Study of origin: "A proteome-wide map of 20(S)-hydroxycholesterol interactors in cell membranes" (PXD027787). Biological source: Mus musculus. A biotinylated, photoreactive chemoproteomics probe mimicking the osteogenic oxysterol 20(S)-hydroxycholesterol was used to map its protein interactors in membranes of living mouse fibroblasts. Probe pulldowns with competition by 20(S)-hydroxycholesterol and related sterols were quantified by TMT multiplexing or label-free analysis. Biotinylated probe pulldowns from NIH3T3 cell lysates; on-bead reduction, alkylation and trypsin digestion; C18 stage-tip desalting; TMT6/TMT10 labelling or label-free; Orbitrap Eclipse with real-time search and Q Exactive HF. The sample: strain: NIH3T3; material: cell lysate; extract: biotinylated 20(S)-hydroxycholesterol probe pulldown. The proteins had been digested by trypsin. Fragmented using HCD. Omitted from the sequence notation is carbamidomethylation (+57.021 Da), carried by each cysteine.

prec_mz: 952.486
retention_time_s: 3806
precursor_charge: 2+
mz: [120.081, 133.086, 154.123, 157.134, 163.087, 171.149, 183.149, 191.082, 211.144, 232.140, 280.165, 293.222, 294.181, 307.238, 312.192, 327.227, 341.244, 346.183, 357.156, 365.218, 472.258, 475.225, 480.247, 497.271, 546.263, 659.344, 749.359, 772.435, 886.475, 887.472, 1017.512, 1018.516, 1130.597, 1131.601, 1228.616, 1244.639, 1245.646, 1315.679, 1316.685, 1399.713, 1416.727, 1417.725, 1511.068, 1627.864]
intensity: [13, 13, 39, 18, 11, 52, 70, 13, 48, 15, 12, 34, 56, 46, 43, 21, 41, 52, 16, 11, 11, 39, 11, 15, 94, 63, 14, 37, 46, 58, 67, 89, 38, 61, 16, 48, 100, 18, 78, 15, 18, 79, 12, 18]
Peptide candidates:
1. [Carbamyl]-FSPLTANLMNLLAENGR (prob. 0.80)
Peak identities:
* 120.081 = imm(F)
* 163.087 = a1
* 183.149 = int(PL-CO)
* 191.082 = b1
* 211.144 = int(PL)
* 232.140 = y2
* 294.181 = int(PLT-H2O)
* 312.192 = int(PLT)
* 346.183 = y3
* 357.156 = b3-H2O
* 472.258 = int(LMNL)
* 475.225 = y4
* 497.271 = int(PLTAN)
* 546.263 = y5
* 659.344 = y6
* 772.435 = y7
* 886.475 = y8
* 887.472 = b8
* 1017.512 = y9
* 1130.597 = y10
* 1228.616 = b11-NH3
* 1244.639 = y11
* 1315.679 = y12
* 1399.713 = y13-NH3
* 1416.727 = y13